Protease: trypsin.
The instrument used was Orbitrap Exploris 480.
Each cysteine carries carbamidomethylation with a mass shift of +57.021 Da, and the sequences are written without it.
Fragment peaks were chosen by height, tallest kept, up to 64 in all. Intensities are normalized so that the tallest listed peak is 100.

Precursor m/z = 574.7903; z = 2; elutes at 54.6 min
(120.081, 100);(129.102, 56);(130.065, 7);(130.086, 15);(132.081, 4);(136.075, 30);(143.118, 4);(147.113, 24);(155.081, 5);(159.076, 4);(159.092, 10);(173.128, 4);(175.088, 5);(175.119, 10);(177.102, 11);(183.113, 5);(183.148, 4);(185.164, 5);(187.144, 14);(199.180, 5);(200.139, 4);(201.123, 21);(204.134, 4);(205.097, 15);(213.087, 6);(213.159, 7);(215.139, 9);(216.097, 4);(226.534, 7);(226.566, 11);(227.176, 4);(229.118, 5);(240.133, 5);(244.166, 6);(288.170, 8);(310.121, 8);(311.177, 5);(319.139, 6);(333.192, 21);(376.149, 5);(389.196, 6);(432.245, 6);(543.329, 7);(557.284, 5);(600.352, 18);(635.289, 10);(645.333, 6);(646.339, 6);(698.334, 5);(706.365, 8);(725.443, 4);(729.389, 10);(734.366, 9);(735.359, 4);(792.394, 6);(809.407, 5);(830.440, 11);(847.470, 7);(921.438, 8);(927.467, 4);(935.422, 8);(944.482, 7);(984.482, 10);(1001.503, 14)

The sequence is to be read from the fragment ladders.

Taking the precursor at m/z 574.7903 with its charge of 2+, we get a neutral mass of 1147.566 Da.

Take water plus a proton (19.018) as the start and read the y series from the C-terminus:
y1 147.113: +128.095 = K
y2 333.192: +186.079 = W
y4 543.329: +210.137 = maybe L/I + P; order not shown
y5 600.352: +57.023 = G
y6 729.389: +129.037 = E
y7 830.440: +101.051 = T
y8 944.482: +114.042 = N
y9 1001.503: +57.021 = G
Whole peptide (MH+) minus the last y ion: 147.07 = F

The b ladder begins at 1.007 (a proton) and is read from the N-terminus:
b2 205.097: +204.090 = maybe F + G; order not shown
b3 319.139: +114.042 = N

What the steps support is FGNTEG[gap 210.137]WK; they leave the rest open.

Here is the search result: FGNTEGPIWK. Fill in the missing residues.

- PI: calculated 210.137, observed 210.137
Peptide mass: 1147.566 Da (calculated).

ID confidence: almost certain, 99%
Assignments:
immonium F	120.08
y1-H2O	129.10
y1-NH3	130.09
y1	147.11
GP internal	155.08
immonium W	159.09
a2	177.10
b2	205.10
NT internal	216.10
b3	319.14
y2	333.19
y4	543.33
y5	600.35
y6	729.39
y7	830.44
y8	944.48
y9-NH3	984.48
y9	1001.50